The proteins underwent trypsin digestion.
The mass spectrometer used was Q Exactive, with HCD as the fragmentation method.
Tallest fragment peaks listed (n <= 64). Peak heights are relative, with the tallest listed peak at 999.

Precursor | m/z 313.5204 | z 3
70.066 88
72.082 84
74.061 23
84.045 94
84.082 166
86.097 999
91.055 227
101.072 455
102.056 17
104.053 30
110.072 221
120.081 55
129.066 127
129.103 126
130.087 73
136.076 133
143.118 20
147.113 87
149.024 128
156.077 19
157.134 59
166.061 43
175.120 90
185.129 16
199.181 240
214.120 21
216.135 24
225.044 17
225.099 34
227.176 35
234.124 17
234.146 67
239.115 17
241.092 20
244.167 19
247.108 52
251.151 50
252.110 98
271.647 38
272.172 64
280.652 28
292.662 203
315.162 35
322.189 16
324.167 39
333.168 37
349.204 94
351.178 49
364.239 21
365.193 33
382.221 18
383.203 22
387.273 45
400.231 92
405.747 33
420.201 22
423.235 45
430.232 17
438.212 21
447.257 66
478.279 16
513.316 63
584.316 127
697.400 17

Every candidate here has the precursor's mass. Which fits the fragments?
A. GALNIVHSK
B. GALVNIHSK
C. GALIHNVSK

Option: C; peptide: GALIHNVSK. The number of matched b and y ions is 7 for A, 7 for B and 10 for C.

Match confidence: firm
Assignments: 86.097 Imm-L/I | 101.072 a2 | 199.181 internal LI-CO | 110.072 Imm-H | 292.662 y5^2 | 84.082 Imm-K-NH3 | 584.316 y5 | 129.066 b2 | 129.103 y1-H2O | 252.110 internal HN | 349.204 y6^2 | 147.113 y1 | 72.082 Imm-V | 130.087 y1-NH3 | 234.146 y2 | 447.257 y4 | 157.134 internal AL-CO | 251.151 internal IH | 351.178 internal HNV | 227.176 internal LI | 405.747 y7^2 | 365.193 internal IHN | 216.135 y2-H2O | 74.061 y1^2 | 214.120 internal NV | 438.212 internal HNVS | 430.232 y4-NH3 | 697.400 y6 | 478.279 internal LIHN | 185.129 internal AL